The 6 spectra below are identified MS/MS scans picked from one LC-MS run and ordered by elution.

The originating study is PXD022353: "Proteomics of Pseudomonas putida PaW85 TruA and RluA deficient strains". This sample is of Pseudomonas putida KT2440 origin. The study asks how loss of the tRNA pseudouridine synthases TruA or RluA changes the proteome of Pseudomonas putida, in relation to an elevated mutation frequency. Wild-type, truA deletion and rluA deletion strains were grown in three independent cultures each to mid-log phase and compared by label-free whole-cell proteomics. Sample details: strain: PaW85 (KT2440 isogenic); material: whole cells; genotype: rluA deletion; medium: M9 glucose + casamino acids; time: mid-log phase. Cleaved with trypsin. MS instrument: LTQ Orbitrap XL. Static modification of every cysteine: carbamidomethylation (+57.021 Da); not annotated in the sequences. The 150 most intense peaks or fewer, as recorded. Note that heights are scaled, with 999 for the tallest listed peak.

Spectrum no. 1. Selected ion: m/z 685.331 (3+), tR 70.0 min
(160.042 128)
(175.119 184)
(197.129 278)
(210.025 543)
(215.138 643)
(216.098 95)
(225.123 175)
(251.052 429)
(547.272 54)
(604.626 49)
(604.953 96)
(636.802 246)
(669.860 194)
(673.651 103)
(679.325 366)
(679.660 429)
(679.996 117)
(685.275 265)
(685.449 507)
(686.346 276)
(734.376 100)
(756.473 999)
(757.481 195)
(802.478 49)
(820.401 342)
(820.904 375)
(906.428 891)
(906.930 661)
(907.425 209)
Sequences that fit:
* ELGDGDEGHNEVEELKKR, probability 0.90
Matched peaks: 906.428 [y16(2+)], 906.930 [y16(2+) isotope], 215.138 [a2], 679.660 [parent-18(3+) isotope], 820.904 [y14(2+) isotope], 679.325 [parent-18(3+)], 820.401 [y14(2+)], 907.425 [y16(2+) 2nd isotope], 669.860 [y11(2+)], 175.119 [y1], 225.123 [b2-18], 679.996 [parent-18(3+) 2nd isotope], 734.376 [y12(2+)], 802.478 [y6]

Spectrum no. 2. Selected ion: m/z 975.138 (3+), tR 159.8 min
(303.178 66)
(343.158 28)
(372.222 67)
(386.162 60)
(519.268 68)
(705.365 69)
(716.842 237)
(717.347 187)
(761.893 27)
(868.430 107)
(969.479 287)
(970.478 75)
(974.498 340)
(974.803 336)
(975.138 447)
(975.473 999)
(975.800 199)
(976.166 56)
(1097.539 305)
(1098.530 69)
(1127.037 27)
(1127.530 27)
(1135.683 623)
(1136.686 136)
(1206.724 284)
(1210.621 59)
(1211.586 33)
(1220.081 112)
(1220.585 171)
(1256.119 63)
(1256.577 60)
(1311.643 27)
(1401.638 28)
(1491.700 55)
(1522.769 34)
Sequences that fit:
* VGADAAWQDSKGQSPNTLQTYSVWASR, probability 0.90
Matched peaks: 975.473 [parent(3+) isotope], 975.138 [parent(3+)], 1097.539 [y9], 969.479 [y8], 975.800 [parent(3+) 2nd isotope], 1220.585 [y21(2+) isotope], 1220.081 [y21(2+)], 868.430 [y7], 970.478 [y8 isotope], 705.365 [y6], 519.268 [y4], 1210.621 [y10], 1522.769 [y13], 1211.586 [y21-17(2+)], 343.158 [b4], 1401.638 [b14], 1127.037 [y20(2+)], 1127.530 [y20(2+) isotope], 761.893 [y13(2+)]

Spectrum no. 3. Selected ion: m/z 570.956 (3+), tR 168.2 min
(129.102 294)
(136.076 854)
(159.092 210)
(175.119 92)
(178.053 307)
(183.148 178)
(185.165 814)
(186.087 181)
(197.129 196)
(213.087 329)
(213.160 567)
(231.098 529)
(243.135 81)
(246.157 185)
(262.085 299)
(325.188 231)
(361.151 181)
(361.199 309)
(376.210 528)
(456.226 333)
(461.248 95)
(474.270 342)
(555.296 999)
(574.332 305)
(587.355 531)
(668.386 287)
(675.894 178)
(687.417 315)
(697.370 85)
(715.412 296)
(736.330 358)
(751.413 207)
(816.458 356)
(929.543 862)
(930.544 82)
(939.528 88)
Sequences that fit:
* KDFMVDPYQIVEAR, probability 0.90
Matched peaks: 136.076 [Imm-Y], 587.355 [y5], 736.330 [b6], 474.270 [y4], 715.412 [y6], 246.157 [y2], 175.119 [y1]
Another precursor seems to contribute: VILEILTQGR, 2+, precursor 571.35. Ions: 213.160 [b2], 461.248 [y4], 574.332 [y5], 687.417 [y6], 816.458 [y7], 929.543 [y8]

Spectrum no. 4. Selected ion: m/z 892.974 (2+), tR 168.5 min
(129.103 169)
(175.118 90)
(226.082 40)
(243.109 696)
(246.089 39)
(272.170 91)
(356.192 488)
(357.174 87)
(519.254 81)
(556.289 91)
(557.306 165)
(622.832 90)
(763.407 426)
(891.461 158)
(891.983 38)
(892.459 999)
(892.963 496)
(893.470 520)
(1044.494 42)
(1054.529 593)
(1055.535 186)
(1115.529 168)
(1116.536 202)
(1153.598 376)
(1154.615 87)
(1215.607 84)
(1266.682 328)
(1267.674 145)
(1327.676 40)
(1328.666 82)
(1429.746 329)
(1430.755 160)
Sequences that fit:
* NQLYLVYQPQISYR, probability 0.99
Matched peaks: 243.109 [b2], 1054.529 [y8], 893.470 [parent(2+) isotope], 892.963 [parent(2+)], 356.192 [b3], 763.407 [y6], 1153.598 [y9], 1429.746 [y11], 1266.682 [y10], 1055.535 [y8 isotope], 1430.755 [y11 isotope], 175.118 [y1], 519.254 [b4], 226.082 [b2-17]

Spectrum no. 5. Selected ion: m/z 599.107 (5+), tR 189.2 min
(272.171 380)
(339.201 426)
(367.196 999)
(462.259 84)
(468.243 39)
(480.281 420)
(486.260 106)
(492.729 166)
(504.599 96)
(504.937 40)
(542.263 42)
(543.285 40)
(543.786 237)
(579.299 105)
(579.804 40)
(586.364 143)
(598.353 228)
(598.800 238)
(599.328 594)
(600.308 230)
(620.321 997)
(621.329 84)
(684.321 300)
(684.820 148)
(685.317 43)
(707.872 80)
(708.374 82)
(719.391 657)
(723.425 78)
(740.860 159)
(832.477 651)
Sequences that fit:
* MTHCFALAHLQGIPGSLAYAEHGVAALR, probability 0.90
Matched peaks: 684.321 [b12(2+)], 543.786 [y10(2+)], 740.860 [b13(2+)], 684.820 [b12(2+) isotope], 586.364 [y6], 579.299 [y11(2+)], 504.599 [y15(3+)], 462.259 [y9(2+)], 708.374 [y14(2+) isotope], 707.872 [y14(2+)], 723.425 [y7], 685.317 [b12(2+) 2nd isotope], 504.937 [y15(3+) isotope], 579.804 [y11(2+) isotope]

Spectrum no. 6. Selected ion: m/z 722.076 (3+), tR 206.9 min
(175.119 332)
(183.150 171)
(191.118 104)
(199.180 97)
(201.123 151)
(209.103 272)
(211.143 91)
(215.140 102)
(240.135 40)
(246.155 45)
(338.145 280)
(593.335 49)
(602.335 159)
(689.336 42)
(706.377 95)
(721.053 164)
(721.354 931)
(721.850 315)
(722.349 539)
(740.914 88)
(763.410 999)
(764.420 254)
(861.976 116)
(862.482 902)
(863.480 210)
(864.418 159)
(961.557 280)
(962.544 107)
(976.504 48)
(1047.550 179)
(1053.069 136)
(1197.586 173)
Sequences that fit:
* AHEPVKLVDTLVVGAFIEAR, probability 0.90
Matched peaks: 763.410 [y7], 862.482 [y8], 175.119 [y1], 338.145 [b3], 209.103 [b2], 764.420 [y7 isotope], 863.480 [y8 isotope], 602.335 [b11(2+)], 215.140 [int TL], 593.335 [b11-18(2+)], 246.155 [y2]